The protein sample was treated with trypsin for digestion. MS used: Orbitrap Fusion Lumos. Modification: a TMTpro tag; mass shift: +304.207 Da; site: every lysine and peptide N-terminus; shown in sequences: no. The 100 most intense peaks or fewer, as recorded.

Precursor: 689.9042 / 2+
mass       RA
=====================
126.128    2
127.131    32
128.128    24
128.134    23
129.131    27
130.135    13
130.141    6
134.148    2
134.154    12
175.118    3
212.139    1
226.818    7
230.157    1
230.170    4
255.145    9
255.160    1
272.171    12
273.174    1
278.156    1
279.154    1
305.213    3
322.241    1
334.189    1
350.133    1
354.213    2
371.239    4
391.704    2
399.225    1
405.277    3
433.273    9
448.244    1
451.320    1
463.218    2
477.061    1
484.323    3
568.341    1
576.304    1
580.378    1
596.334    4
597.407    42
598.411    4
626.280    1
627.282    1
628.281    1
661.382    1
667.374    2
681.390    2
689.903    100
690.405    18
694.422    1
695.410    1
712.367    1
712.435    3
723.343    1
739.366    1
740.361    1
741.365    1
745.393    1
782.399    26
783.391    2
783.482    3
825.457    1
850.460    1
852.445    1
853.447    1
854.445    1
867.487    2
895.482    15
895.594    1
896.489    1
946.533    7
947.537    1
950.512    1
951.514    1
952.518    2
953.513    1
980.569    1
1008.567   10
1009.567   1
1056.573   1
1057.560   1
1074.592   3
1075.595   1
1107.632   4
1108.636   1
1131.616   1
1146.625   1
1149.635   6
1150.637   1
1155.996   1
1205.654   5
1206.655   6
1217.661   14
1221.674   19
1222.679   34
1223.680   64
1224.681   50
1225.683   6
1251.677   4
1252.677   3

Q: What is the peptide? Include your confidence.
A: QYADIIVPR, near certain

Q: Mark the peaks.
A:
  126.128 tag reporter
  127.131 tag reporter
  128.128 tag reporter
  128.134 tag reporter
  129.131 tag reporter
  130.135 tag reporter
  130.141 tag reporter
  134.148 tag reporter
  134.154 tag reporter
  175.118 y1
  255.145 y2-NH3
  272.171 y2
  273.174 y2 iso1
  305.213 tag ion
  350.133 internal-YAD
  354.213 y3-NH3
  371.239 y3
  405.277 a1
  433.273 b1
  463.218 internal-YADI
  484.323 y4
  568.341 a2
  580.378 y5-NH3
  596.334 b2
  597.407 y5
  598.411 y5 iso1
  667.374 b3
  681.390 precursor-NH3++
  689.903 precursor++
  690.405 precursor++ iso1
  694.422 y6-H2O
  695.410 y6-NH3
  712.435 y6
  782.399 b4
  867.487 a5
  895.482 b5
  896.489 b5 iso1
  946.533 y8
  947.537 y8 iso1
  980.569 a6
  1008.567 b6
  1009.567 b6 iso1
  1107.632 b7
  1108.636 b7 iso1

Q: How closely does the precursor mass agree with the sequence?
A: Error -0.2 ppm vs. calculated m/z 689.9043.

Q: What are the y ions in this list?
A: y1, y2, y3, y4, y5, y6 and y8.

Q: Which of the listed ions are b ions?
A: b1, b2, b3, b4, b5, b6 and b7.

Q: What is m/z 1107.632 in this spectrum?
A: The ion observed at m/z 1107.632 is b7. It represents the first 7 residues (QYADIIV), charge 1+.